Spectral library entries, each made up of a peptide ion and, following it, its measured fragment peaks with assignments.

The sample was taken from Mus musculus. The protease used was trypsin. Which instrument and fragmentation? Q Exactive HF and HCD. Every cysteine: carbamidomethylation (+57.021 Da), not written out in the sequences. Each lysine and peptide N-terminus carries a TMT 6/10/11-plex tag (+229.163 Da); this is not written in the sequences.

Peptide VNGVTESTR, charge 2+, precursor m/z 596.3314
136.076 1;
144.077 7 "int NG-CO";
151.021 2;
155.126 1;
157.109 2 "y1-H2O";
158.093 25 "y1-NH3";
161.092 3 "int ST-CO";
171.077 1 "int ST-H2O";
172.072 6 "int NG";
173.093 1;
173.150 5;
175.119 48 "y1";
176.160 2;
183.113 1 "int VT-H2O";
186.153 6;
188.160 10;
189.087 2 "int ST";
199.071 2;
201.123 1 "int VT";
203.103 3 "int TE-CO";
209.129 1;
210.026 2;
213.087 2 "int TE-H2O";
213.455 20;
213.462 7;
221.096 2;
224.104 1;
226.119 2;
230.171 100 "intact tag";
230.177 9;
231.098 7 "int TE";
235.099 1;
241.130 6;
243.145 2;
248.181 39;
248.187 5;
258.156 2 "y2-H2O";
259.140 10 "y2-NH3";
271.140 9 "int NGV";
273.212 2;
276.167 7 "y2";
282.109 2;
285.156 2;
300.119 6 "int TES-H2O";
301.244 20 "a1";
301.424 8;
302.146 1;
311.135 2;
318.129 2 "int TES";
325.187 1;
328.162 3;
329.238 16 "b1";
337.150 2;
345.188 1 "y3-H2O";
346.172 8 "y3-NH3";
350.195 3;
350.714 1;
354.178 2;
355.161 2;
363.199 27 "y3";
372.188 2 "int NGVT";
376.277 5;
415.286 1 "a2";
443.282 9 "b2";
472.308 3 "a3";
475.214 2 "y4-NH3";
492.241 3 "y4";
500.303 30 "b3";
561.875 1;
571.377 18 "a4";
572.065 1;
574.316 2;
576.263 3 "y5-NH3";
582.343 2 "b4-NH3";
593.289 7 "y5";
599.372 22 "b4";
653.382 1;
656.396 1;
656.429 1;
682.408 8 "b5-H2O";
692.355 2 "y6";
700.420 15 "b5";
715.965 1;
731.370 2 "y7-H2O";
749.380 8 "y7";
790.440 1;
801.467 6 "a6";
829.464 9 "b6";
846.395 6 "y8-NH3";
863.422 18 "y8";
898.483 5 "b7-H2O";
916.493 4 "b7";
962.489 8;
1016.507 2;
1017.506 2;
1019.512 5;
1033.527 16;
1034.528 24;
1036.538 18;
1037.537 21
Posterior probability: 99%

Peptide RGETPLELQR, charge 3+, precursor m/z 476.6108
120.081 29;
136.076 23;
154.061 7;
157.108 6 "y1-H2O";
158.093 20 "y1-NH3";
171.113 6;
173.150 6;
175.119 100 "y1";
176.160 4;
181.097 5;
183.149 14;
186.153 5;
188.160 4;
190.098 7;
193.639 8 "b1²⁺";
197.129 6;
208.152 3;
211.144 10;
213.289 4;
213.295 27;
215.139 6;
217.082 5;
225.123 4;
226.119 5;
230.170 70 "intact tag";
230.176 4;
231.134 8;
235.108 6;
239.648 38;
242.150 9;
243.134 9;
248.181 32;
248.187 3;
252.098 5;
257.147 5;
268.140 9;
269.125 10;
272.172 6;
272.674 27;
286.151 15 "y2-NH3";
286.671 11 "b3²⁺";
287.150 9;
301.425 10;
303.177 9 "y2";
314.193 10;
315.183 5;
322.187 18;
323.198 18;
337.195 8 "b4²⁺";
337.925 6;
338.925 8;
340.187 15 "int PLE";
344.249 6;
350.194 4;
353.182 4;
361.682 11;
363.708 24;
365.238 19;
369.245 8;
376.276 8;
376.716 6 "b5-H2O²⁺";
382.209 5;
385.722 4 "b5²⁺";
386.271 5 "b1";
393.233 43;
398.817 11;
399.235 6 "y3-NH3";
416.261 32 "y3";
418.256 4;
426.266 15 "b2-NH3";
428.266 10;
442.263 13 "b6²⁺";
444.800 5;
453.271 5 "int PLEL";
461.262 9;
478.289 5;
484.771 5;
492.787 9;
506.785 15 "b7²⁺";
527.294 7 "y4-H2O";
527.314 13;
528.277 4 "y4-NH3";
545.304 38 "y4";
555.309 30 "b3-NH3";
572.336 5 "b3";
576.288 4;
612.331 17;
628.362 7;
638.347 7;
645.387 5 "a4";
656.357 23 "b4-NH3";
658.388 33 "y5";
673.384 4 "b4";
706.361 9;
755.441 27 "y6";
812.461 5;
855.523 5;
856.487 4 "y7";
984.564 4 "a7";
1012.564 9 "b7"
Posterior probability: 99%

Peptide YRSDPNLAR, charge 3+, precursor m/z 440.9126
120.081 2;
132.070 3;
136.076 24 "imm(Y)";
140.082 7;
157.108 4 "y1-H2O";
158.093 26 "y1-NH3";
167.082 7;
175.119 84 "y1";
175.124 1;
176.020 3;
184.108 9 "int PN-CO";
185.056 3;
185.129 5 "int LA";
186.124 2;
186.153 3;
188.160 4;
195.077 7;
195.088 5;
200.139 7 "int NL-CO";
209.104 3;
212.103 58 "int PN";
213.087 1 "int DP";
227.114 1;
228.134 7 "int NL";
229.130 13 "y2-NH3";
230.170 38 "intact tag";
230.177 2;
246.156 16 "y2";
248.181 75;
248.187 9;
251.047 3;
275.171 15 "b2²⁺";
280.165 7;
284.877 6;
299.171 4 "int NLA";
301.421 4;
301.432 3;
302.887 13;
303.145 3;
304.690 13;
307.177 3;
308.161 2;
318.195 2;
318.687 7 "b3²⁺";
325.187 23 "int PNL";
325.203 3;
327.200 3;
331.203 4;
340.208 43;
342.214 6 "y3-NH3";
351.202 4;
359.167 1 "int RSD";
359.240 16 "y3";
363.727 3;
365.238 5 "a1";
367.195 2 "b4-H2O²⁺";
368.229 2;
376.201 58 "b4²⁺";
376.276 3;
387.198 4;
393.233 16 "b1";
396.225 7 "int PNLA";
410.260 14;
423.129 9;
423.193 3;
433.298 7;
439.230 3;
450.246 2;
456.257 14 "y4-NH3";
467.752 6;
473.283 12 "y4";
481.749 10 "b6²⁺";
483.267 2;
484.251 2;
504.312 6;
507.314 4;
508.298 6;
521.283 7;
522.231 5;
524.293 7;
532.308 17 "b2-NH3";
536.283 3;
550.262 2;
553.310 11 "y5-NH3";
570.336 100 "y5";
591.346 5;
593.268 9;
594.268 11;
596.278 6;
597.275 8;
601.330 4;
619.341 10 "b3-NH3";
636.366 3 "b3";
654.377 3;
662.381 4;
708.391 4;
734.367 23 "b4-NH3";
751.394 4 "b4";
772.393 3 "y7";
962.488 4 "b6"
Posterior probability: 99%

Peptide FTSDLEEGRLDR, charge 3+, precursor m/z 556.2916
120.081 50 "imm(F)";
140.082 3;
157.108 3 "y1-H2O";
158.092 12 "y1-NH3";
162.091 4;
164.098 3;
171.077 3;
172.108 4;
175.119 90 "y1";
176.107 4;
176.160 3;
188.160 5;
190.086 6;
191.118 11;
192.115 3;
194.128 4;
195.125 3;
197.103 10;
201.123 6 "int DL-CO";
215.139 9 "int LE-CO";
219.113 4;
221.128 4;
229.118 4 "int DL";
230.170 43 "intact tag";
230.176 3;
231.113 2;
241.082 4;
243.134 6 "int LE";
248.181 5;
249.123 5;
255.109 4;
265.152 3;
271.656 3 "y4-NH3²⁺";
273.119 8 "y2-NH3";
286.103 5 "int TSD-H2O";
290.146 11 "y2";
301.427 5;
304.114 8 "int TSD";
308.135 9;
308.680 20 "y5²⁺";
326.146 5;
334.672 3;
343.172 3 "int EGR";
349.243 8 "a1";
368.193 3;
373.201 8 "y6²⁺";
377.238 19 "b1";
385.219 3 "y3-H2O";
386.203 5 "y3-NH3";
403.230 16 "y3";
413.214 3;
434.260 3;
437.179 4;
442.241 10 "int GRLD";
450.292 4 "a2";
460.251 5;
460.276 2 "b2-H2O";
478.286 14 "b2";
494.264 20 "y8²⁺";
537.324 4 "a3";
542.305 4 "y4-NH3";
547.308 7 "b3-H2O";
553.272 2;
565.318 13 "b3";
571.283 10;
574.331 4;
585.300 3;
589.295 3;
598.342 4 "y5-H2O";
599.326 17 "y5-NH3";
608.361 8;
645.818 4 "y11²⁺";
662.336 5 "b4-H2O";
679.344 3;
680.346 100 "b4";
685.363 8;
700.326 6;
703.374 4;
710.357 4;
728.368 14 "y6-NH3";
754.871 2;
755.371 3;
765.436 3 "a5";
793.430 12 "b5";
796.392 3;
813.411 10;
821.391 2;
831.420 6;
839.401 5;
857.411 12 "y7-NH3";
894.477 2 "a6";
922.473 7 "b6";
927.489 3;
928.436 3;
970.496 5 "y8-NH3";
1015.468 4;
1116.513 4;
1134.527 2;
1172.555 3 "y10-NH3";
1334.621 3
Posterior probability: 99%